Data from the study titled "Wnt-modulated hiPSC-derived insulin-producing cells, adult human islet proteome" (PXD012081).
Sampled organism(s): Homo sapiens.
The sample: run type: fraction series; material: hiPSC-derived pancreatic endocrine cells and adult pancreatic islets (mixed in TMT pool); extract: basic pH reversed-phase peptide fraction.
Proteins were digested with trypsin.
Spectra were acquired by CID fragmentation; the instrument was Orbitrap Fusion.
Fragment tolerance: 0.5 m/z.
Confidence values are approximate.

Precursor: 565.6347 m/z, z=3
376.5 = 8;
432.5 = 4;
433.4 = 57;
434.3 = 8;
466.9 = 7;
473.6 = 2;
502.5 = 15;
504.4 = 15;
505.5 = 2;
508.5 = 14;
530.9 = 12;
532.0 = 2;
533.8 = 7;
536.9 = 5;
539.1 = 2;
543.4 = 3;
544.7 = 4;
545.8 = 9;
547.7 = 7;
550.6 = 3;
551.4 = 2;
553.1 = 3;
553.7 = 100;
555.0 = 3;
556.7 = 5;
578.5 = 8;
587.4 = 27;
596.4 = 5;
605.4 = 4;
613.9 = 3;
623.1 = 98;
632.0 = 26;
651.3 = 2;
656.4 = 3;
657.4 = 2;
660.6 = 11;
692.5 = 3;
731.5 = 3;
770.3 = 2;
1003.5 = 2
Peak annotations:
m/z 376.5: y1+
m/z 433.4: y2+
m/z 434.3: y2+ iso1
m/z 466.9: b8++
m/z 502.5: b9++
m/z 504.4: y3+
m/z 505.5: y3+ iso1
m/z 536.9: b10-H2O++
m/z 545.8: b10++
m/z 587.4: y4-H2O+ or b11-H2O++
m/z 596.4: b11++
m/z 605.4: y4+
m/z 623.1: b12-H2O++
m/z 632.0: b12++
m/z 660.6: b13++
m/z 692.5: y5+
m/z 731.5: b5+
m/z 1003.5: b9+
Peptide candidates:
- [+229.1629]-GGNLC[+57.0215]SGGASTAGK[+229.1629] (90%)
Modified residues: a TMT 6/10/11-plex tag on the N-terminus, carbamidomethylation on C5 and a TMT 6/10/11-plex tag on K14
Calculated mass: 1693.8823 Da
Share of listed intensity explained: 61%
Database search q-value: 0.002
Taxon: Homo sapiens
Residues whose order the peaks leave open: G1-C5, S6-G8